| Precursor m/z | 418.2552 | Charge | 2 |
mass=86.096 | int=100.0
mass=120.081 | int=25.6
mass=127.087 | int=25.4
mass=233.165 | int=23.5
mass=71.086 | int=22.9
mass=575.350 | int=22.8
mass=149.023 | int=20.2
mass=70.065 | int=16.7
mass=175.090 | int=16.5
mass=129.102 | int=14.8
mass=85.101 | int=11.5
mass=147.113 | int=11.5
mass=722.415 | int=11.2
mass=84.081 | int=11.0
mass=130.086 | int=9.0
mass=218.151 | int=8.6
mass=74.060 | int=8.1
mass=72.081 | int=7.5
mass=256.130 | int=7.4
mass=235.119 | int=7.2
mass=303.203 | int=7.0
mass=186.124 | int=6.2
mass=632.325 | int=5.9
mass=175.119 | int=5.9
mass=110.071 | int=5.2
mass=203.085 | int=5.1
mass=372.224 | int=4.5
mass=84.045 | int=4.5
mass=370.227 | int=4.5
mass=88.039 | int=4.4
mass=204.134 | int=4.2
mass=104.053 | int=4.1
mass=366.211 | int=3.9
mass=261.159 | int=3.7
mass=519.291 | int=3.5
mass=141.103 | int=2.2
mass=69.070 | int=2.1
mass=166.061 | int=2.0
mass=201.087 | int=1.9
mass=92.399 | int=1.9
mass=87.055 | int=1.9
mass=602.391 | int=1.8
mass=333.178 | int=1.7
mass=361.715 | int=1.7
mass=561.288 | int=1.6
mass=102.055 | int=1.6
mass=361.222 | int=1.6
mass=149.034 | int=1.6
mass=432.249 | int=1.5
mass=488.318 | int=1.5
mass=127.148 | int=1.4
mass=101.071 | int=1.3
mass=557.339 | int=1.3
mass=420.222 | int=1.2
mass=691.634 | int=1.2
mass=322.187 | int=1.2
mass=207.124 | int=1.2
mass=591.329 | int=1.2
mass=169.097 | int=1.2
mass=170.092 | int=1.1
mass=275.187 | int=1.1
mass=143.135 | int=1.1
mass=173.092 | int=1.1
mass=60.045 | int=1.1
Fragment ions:
147.113  y1
204.134  y2
303.203  y3
488.318  y4
575.350  y5
722.415  y6
361.715  y6(2+)
261.159  b2
129.102  y1-H2O
130.086  y1-NH3
186.124  y2-H2O
557.339  y5-H2O
233.165  a2
372.224  internal-SK(+57.02)V
420.222  internal-FSK(+57.02)
519.291  internal-FSK(+57.02)V
60.045  S immonium
72.081  V immonium
84.081  K-NH3 immonium
86.096  L/I immonium
120.081  F immonium
Peptide: IFSK(+57.02)VGK
Estimated confidence: probable, 90%
Molecular formula: C39H66N10O10
Theoretical neutral mass: 834.4963 Da
Precursor error: -0.6 ppm
Explained intensity: 55%
From protein: Catalase (katA, P77872)
Species: Helicobacter pylori
Precursor neutral mass: 834.496 Da

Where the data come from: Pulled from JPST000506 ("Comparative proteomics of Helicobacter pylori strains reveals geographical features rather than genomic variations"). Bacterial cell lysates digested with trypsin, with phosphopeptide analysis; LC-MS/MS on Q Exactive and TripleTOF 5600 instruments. Conditions of this sample: organism: Helicobacter pylori. Proteins were subjected to digestion with trypsin.